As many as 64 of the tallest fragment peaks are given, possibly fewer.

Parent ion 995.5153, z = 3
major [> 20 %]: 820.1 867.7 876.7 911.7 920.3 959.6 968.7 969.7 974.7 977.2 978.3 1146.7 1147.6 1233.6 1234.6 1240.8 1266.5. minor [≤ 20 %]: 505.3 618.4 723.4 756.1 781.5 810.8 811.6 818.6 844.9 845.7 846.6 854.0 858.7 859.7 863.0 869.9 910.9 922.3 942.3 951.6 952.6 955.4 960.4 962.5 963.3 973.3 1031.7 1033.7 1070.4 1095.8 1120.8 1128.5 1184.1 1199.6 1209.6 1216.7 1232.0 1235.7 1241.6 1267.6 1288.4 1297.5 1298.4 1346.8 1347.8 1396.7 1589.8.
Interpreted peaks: 505.3: y5, 618.4: y6, 974.7: y9, 1031.7: y10, 1146.7: y11, 1233.6: y12, 1346.8: y13, 1589.8: y15, 844.9: y16^2, 756.1: b14^2, 820.1: b15^2, 876.7: b16^2, 920.3: b17^2, 1070.4: b20^2, 1184.1: b22^2, 1240.8: b23^2, 1297.5: b24^2, 1347.8: b25^2, 1216.7: y12-17, 867.7: b16-18^2, 968.7: b18-18^2, 1147.6: y11 13C, 1234.6: y12 13C
Plausible peptides: {"LTGHLGPVM(+15.99)C(+57.02)LTVDQISN(+0.98)GQDLIITGSK": "secure"}
Modifications: oxidation on M9, carbamidomethylation on C10 and deamidation on N18; Explained intensity: 52%; Bonds covered: 13 of 27; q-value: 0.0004; From protein: Kinesin-like protein KIF21A (Kif21a, Q9QXL2); Organism: Mus musculus

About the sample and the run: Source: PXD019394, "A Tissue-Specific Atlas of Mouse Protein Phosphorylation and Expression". The sample originates from Mus musculus. Conditions of this sample: run type: fraction series; material: brain; extract: whole proteome, in-gel tryptic digest; fraction: 3. The protein sample was treated with trypsin for digestion. The fragmentation method was CID, and the measurements were made on LTQ Orbitrap. Expect fragment mass errors of up to 0.5 m/z.